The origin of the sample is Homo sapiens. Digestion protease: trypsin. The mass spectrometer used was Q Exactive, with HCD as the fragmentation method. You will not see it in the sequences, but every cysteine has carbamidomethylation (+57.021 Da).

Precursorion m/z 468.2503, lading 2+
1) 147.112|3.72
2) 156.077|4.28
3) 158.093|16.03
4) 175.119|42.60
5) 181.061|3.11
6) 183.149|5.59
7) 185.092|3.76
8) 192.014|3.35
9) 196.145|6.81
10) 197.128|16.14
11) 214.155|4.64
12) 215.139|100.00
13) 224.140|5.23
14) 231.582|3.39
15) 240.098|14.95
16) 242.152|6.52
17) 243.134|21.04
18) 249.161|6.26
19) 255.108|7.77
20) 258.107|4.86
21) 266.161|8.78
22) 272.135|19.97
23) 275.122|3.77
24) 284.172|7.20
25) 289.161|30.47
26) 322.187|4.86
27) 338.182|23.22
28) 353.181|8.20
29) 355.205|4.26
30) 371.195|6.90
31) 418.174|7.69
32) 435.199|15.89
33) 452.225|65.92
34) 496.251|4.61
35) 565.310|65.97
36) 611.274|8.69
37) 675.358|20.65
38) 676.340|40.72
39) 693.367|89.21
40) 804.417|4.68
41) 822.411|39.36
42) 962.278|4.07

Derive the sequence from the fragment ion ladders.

The precursor sits at m/z 468.2503 with charge 2+, so the neutral mass is 934.486 Da.

Reading from the C-terminal end, the y series starts at water plus a proton (19.018):
y1 175.119: +156.101 = R
y2 289.161: +114.042 = N
y3 452.225: +163.064 = Y
y4 565.310: +113.085 = L/I
y5 693.367: +128.057 = Q
y6 822.411: +129.044 = E
Spacing between the final y ion and MH+: 113.08 = L/I

The b ions, taken from the N-terminus, build up from a proton (1.007):
b2 243.134: +242.127 = tentatively E + L/I, or K + N, order unknown
b3 371.195: +128.061 = Q

The assignment is LEQLYNR, and calculation gives its mass as 934.487 Da. Note that the steps do not separate L from I.

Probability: 0.99
Peak annotations:
a2: 215.139
y5: 693.367
y4: 565.310
y3: 452.225
y1: 175.119
y5-NH3: 676.340
y6: 822.411
y2: 289.161
b2: 243.134
y2-NH3: 272.135
y1-NH3: 158.093
y3-NH3: 435.199
int EQ-H2O: 240.098
b3-H2O: 353.181
b3: 371.195
int QL: 242.152
int EQ: 258.107
int QL-CO: 214.155